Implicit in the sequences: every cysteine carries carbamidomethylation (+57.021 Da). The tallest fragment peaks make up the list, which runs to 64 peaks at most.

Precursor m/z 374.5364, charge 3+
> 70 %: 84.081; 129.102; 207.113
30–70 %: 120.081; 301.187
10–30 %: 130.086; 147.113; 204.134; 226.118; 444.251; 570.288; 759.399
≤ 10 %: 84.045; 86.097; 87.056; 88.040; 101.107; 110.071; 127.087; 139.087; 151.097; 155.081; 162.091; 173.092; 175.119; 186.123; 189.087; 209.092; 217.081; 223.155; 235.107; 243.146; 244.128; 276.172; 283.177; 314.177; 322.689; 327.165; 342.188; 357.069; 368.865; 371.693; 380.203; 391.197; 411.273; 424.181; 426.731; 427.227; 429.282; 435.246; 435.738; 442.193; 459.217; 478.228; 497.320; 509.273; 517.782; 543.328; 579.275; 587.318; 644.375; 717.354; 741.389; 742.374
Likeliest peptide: SFKDTNKPGK
Confidence in the match: near certain
Alternatives: -
Theoretical neutral mass: 1120.5877 Da
Backbone bonds with an ion: 9 of 9
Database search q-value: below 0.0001
Order taken from the database: none
Marked peaks:
147.113  y1
204.134  y2
301.187  y3
151.097  y3 2+
429.282  y4
543.328  y5
644.375  y6
322.689  y6 2+
759.399  y7
380.203  y7 2+
444.251  y8 2+
517.782  y9 2+
235.107  b2
478.228  b4
579.275  b5
129.102  y1-H2O
130.086  y1-NH3
186.123  y2-H2O
283.177  y3-H2O
411.273  y4-H2O
314.177  y6-NH3 2+
741.389  y7-H2O
742.374  y7-NH3
371.693  y7-NH3 2+
435.246  y8-H2O 2+
435.738  y8-NH3 2+
509.273  y9-NH3 2+
207.113  a2
368.865  precursor-NH3 3+
127.087  internal PG-CO
155.081  internal PG
189.087  internal DT-CO
217.081  internal DT
243.146  internal NK
244.128  internal KD
276.172  internal FK
391.197  internal FKD
459.217  internal KDTN
84.081  immonium K-NH3
87.056  immonium N
88.040  immonium D
101.107  immonium K
120.081  immonium F

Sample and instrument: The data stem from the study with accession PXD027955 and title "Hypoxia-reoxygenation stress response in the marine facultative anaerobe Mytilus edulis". The sample derives from Mytilus edulis. The sample: material: digestive gland mitochondria; extract: phosphoprotein enrichment; treatment: hypoxia-reoxygenation (10 min anoxia, 15 min reoxygenation). Proteolysis: trypsin. The instrument used was Q Exactive.